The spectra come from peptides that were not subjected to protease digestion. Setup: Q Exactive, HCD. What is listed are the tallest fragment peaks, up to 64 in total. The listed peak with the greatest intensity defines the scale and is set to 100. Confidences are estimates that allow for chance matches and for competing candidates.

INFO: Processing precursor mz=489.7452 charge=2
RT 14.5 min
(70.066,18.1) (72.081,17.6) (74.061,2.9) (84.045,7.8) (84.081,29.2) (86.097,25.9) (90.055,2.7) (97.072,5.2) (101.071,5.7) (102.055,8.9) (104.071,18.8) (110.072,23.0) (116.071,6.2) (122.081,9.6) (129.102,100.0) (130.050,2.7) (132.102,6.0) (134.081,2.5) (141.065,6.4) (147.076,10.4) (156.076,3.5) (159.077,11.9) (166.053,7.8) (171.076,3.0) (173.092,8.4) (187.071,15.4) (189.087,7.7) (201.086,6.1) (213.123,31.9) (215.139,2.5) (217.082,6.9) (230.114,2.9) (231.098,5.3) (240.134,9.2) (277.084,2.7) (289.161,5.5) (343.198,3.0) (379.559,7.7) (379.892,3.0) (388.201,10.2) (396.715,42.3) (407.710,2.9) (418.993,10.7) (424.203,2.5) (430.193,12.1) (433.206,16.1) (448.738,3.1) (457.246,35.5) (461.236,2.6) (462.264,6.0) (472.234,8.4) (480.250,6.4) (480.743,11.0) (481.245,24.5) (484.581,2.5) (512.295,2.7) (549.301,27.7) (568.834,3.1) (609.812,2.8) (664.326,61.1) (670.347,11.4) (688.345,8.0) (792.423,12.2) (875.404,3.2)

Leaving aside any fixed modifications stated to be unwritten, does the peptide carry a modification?
No modification to report.

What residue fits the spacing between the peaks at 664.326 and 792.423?
The residue mass of lysine (K) is 128.095, which matches the gap of 128.097.

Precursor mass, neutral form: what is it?
The m/z less the proton mass (1.00728), all multiplied by 2, is 977.476 Da.

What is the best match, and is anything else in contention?
GEKDSSSRL [99%]

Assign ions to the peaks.
84.045	imm E-H2O
84.081	imm K-NH3
86.097	imm L/I
102.055	imm E
132.102	y1
159.077	a2
187.071	b2
388.201	y7-NH3^2
396.715	y7^2
424.203	b8^2
430.193	b4
461.236	y8^2
462.264	y4
480.743	prec-H2O^2
549.301	y5
664.326	y6
792.423	y7

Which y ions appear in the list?
y1, y4, y5, y6, y7 and y8.

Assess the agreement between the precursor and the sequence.
Theoretical m/z 489.7462; mass error -2.0 ppm.

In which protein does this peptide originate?
AF4/FMR2 family member 3 (AFF3, P51826), residues 837 to 845.